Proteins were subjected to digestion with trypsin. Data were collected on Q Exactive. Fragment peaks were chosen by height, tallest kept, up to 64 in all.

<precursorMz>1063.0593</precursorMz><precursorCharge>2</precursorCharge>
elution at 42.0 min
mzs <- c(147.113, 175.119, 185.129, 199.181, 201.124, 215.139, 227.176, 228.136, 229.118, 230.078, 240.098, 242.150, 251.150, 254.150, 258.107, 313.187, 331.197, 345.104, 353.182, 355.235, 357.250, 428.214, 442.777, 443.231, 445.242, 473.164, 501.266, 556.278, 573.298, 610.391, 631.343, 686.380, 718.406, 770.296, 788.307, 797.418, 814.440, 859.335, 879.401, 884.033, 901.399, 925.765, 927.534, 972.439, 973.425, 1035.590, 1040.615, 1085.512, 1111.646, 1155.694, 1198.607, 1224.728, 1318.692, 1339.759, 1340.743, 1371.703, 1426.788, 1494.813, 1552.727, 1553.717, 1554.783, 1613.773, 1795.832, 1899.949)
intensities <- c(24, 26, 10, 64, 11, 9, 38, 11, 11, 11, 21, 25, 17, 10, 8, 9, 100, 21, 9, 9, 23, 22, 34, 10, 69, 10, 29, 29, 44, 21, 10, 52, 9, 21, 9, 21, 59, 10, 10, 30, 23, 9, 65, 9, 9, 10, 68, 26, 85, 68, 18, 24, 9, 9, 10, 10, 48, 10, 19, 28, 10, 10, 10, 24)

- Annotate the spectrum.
  * 147.113 = y1+ +K
* 331.197 = y3+ +PS
* 445.242 = y4+ +N
* 573.298 = y5+ +Q
* 686.380 = y6+ +I
* 814.440 = y7+ +Q
* 927.534 = y8+ +L
* 1040.615 = y9+ +L
* 1111.646 = y10+ +A
* 1224.728 = y11+ +I
* 1339.759 = y12+ +D
* 1426.788 = y13+ +S
* 227.176 = b2+ +LI
* 901.399 = b9+
* 1085.512 = b11+ +IA
* 1198.607 = b12+ +L
* 313.187 = y3-H2O+
* 428.214 = y4-NH3+
* 556.278 = y5-NH3+
* 797.418 = y7-NH3+
* 199.181 = a2+
* 185.129 = internal-IA
* 201.124 = internal-DI-CO
* 228.136 = internal-IGG
* 229.118 = internal-DI
* 230.078 = internal-GGD
* 242.150 = internal-LQ
* 345.104 = internal-GGDD
* 355.235 = internal-LLQ

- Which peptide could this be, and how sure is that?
  LIGGDDQSDIALLQIQNPSK [0.99]

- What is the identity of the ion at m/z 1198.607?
  Peak m/z 1198.607 -> b12+: the first 12 residues (LIGGDDQSDIAL), charge 1+.

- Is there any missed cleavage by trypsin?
  None.

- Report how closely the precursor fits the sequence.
  Calculated m/z 1063.0604 implies an error of -1.0 ppm.